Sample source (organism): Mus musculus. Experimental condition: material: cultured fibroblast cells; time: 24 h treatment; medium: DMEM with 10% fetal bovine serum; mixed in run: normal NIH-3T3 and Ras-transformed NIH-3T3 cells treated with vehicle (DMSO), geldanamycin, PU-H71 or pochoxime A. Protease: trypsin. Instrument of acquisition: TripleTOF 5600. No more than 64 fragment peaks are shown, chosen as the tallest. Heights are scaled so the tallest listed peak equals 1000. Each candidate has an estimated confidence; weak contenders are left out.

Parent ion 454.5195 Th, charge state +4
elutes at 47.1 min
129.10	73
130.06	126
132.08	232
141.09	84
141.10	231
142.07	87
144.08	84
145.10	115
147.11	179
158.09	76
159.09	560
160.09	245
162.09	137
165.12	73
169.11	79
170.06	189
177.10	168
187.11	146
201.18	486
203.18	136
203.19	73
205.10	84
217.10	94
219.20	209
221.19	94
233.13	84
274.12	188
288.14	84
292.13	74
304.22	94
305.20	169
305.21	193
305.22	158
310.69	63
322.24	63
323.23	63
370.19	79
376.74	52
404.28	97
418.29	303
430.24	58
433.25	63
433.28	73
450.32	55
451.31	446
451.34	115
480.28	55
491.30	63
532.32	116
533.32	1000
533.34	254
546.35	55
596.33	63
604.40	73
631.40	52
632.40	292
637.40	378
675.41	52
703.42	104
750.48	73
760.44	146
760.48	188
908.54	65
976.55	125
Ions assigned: immonium W (159.09); internal GFS (292.13); y2-17^2 (310.69); b1 (418.29); y1 (451.31); b2 (533.32); a3 (604.40); b3 (632.40); y2 (637.40); b4 (703.42); y3 (750.48); b5 (760.44); y5 (908.54); b7-18 (976.55)
Candidates:
1. [iTRAQ8plex]-IDVAGFSALWK[iTRAQ8plex] | secure, 99%
Molecular formula: C72[13C]14H135N19[15N]2O21
Share of listed intensity explained: 38%
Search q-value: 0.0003
Source protein: Peflin (Pef1, Q8BFY6)
Residues: 162-172
Taxon: Mus musculus
Order not fixed by the main ion series: S7-A8